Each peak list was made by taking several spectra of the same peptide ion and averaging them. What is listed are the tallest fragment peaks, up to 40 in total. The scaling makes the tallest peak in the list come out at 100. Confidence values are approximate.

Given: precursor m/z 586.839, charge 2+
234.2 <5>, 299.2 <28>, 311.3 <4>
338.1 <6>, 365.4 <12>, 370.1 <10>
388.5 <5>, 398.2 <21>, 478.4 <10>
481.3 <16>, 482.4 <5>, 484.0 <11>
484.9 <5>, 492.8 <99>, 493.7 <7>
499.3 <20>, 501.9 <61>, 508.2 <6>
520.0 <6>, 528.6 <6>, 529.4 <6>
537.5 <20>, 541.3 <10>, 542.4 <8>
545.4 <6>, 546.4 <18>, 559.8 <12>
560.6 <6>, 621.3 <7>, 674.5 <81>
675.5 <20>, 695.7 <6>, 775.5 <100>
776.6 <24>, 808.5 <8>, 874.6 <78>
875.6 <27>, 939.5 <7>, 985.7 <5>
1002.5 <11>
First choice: VAQVTPVIMSK
Confidence: very strong, 99%
Not ruled out: -
Calculated monoisotopic mass: 1171.6635 Da | Share of listed intensity explained: 83% | Cleavages seen: 8 of 10 | Protein: Transcription regulator complex subunit bur6 (bur6, Q10315) | Position in protein: 42-52 | Taxon: Schizosaccharomyces pombe | Order not shown by the fragments: P6-V7, S10-K11
Fragment ions:
234.2 <5> "y2", 299.2 <28> "b3", 311.3 <4> "none"
338.1 <6> "none", 365.4 <12> "y3", 370.1 <10> "a4"
388.5 <5> "y7^2", 398.2 <21> "b4", 478.4 <10> "y4"
481.3 <16> "b5-H2O", 482.4 <5> "none", 484.0 <11> "none"
484.9 <5> "none", 492.8 <99> "y9-H2O^2", 493.7 <7> "none"
499.3 <20> "b5", 501.9 <61> "y9^2", 508.2 <6> "none"
520.0 <6> "none", 528.6 <6> "none", 529.4 <6> "none"
537.5 <20> "y10^2", 541.3 <10> "none", 542.4 <8> "none"
545.4 <6> "none", 546.4 <18> "none", 559.8 <12> "none"
560.6 <6> "none", 621.3 <7> "none", 674.5 <81> "y6"
675.5 <20> "y6 isotope", 695.7 <6> "none", 775.5 <100> "y7"
776.6 <24> "y7 isotope", 808.5 <8> "b8", 874.6 <78> "y8"
875.6 <27> "y8 isotope", 939.5 <7> "b9", 985.7 <5> "y9-NH3"
1002.5 <11> "y9"

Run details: The sample was sourced from Schizosaccharomyces pombe. Fragmentation | CID. Fragment tolerance: 0.5 m/z.